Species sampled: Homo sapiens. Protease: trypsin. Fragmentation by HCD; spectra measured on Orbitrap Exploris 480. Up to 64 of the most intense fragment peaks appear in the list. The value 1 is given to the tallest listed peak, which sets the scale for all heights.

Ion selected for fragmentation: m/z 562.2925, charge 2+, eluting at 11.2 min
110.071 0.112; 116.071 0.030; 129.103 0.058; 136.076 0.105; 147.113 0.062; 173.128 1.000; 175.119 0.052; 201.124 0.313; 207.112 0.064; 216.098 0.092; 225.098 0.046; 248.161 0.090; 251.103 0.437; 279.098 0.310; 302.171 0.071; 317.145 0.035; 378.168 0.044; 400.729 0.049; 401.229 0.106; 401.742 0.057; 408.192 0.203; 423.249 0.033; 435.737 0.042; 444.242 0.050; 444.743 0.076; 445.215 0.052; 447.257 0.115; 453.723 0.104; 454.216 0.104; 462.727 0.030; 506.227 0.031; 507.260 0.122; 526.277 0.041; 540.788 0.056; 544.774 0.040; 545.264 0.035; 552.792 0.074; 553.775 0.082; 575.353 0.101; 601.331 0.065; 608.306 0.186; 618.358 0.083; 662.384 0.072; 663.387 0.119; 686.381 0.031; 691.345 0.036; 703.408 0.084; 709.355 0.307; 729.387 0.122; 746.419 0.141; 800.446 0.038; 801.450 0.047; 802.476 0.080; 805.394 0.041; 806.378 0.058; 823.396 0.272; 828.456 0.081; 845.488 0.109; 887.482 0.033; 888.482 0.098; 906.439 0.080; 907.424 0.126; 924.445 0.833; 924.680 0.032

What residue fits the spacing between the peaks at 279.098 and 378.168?
The match is valine (V): gap 99.070, residue mass 99.068.

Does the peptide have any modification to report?
Yes, it is modified: carbamylation on K5.

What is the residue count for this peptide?
9 residues in total.

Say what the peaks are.
y1-18 (129.103), imm. Y (136.076), y1 (147.113), y2 (248.161), a2 (251.103), b2 (279.098), b3 (378.168), y7^2 (423.249), y4 (447.257), b4 (506.227), precursor-17^2 (553.775), y5-17 (601.331), y5 (618.358), y6-17 (729.387), y6 (746.419), y7-17 (828.456), y7 (845.488)

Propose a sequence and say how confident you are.
DYVQK(carb)AQTK (90%)